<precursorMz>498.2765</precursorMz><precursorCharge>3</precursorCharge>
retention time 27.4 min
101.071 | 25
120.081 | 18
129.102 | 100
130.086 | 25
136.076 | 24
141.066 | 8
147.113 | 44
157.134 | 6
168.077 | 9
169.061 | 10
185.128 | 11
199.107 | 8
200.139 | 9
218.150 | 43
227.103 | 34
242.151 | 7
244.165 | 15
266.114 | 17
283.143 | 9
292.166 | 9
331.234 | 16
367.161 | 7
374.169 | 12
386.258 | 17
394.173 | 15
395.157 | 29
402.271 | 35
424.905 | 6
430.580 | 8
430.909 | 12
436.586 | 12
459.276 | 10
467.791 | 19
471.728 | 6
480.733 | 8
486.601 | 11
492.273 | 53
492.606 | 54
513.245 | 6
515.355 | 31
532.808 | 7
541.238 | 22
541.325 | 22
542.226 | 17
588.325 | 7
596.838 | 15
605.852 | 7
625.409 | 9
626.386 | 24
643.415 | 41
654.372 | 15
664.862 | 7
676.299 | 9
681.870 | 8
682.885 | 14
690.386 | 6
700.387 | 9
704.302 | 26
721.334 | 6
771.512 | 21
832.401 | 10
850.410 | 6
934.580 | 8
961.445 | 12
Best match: QGPEFYKQLALAK
ID confidence: 99%
Close rivals: n/a
Modified residues: none
Mass error: -0.6 ppm
Share of listed intensity explained: 88%
Backbone bonds with an ion: 12 of 12
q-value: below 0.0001
Organism: Akkermansia muciniphila
Order not shown by the fragments: none
Peak assignments:
147.113: y1
218.150: y2
331.234: y3
402.271: y4
515.355: y5
643.415: y6
771.512: y7
386.258: y7++
934.580: y8
467.791: y8++
541.325: y9++
605.852: y10++
654.372: y11++
436.586: y11+++
682.885: y12++
283.143: b3
850.410: b7
129.102: y1-H2O
130.086: y1-NH3
200.139: y2-H2O
626.386: y6-NH3
459.276: y8-NH3++
532.808: y9-NH3++
596.838: y10-H2O++
168.077: b2-H2O
169.061: b2-NH3
266.114: b3-NH3
394.173: b4-H2O
395.157: b4-NH3
541.238: b5-H2O
542.226: b5-NH3
704.302: b6-H2O
832.401: b7-H2O
961.445: b8-NH3
480.733: b8-H2O++
664.862: b12-H2O++
101.071: a1
492.273: precursor-H2O+++
492.606: precursor-NH3+++
157.134: int(LA-CO)
185.128: int(LA)
199.107: int(PE-CO)
227.103: int(PE)
242.151: int(QL)
292.166: int(YK)
374.169: int(PEF)
120.081: imm(F)
136.076: imm(Y)

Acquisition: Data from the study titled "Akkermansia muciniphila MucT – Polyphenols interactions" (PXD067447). The specimen is from Akkermansia muciniphila ATCC BAA-835. The sample: strain: MucT (ATCC BAA-835); material: cells; medium: basal medium; treatment: vehicle control; time: 12 h. Digestion of the proteins employed trypsin. These are HCD spectra acquired on Orbitrap Exploris 480.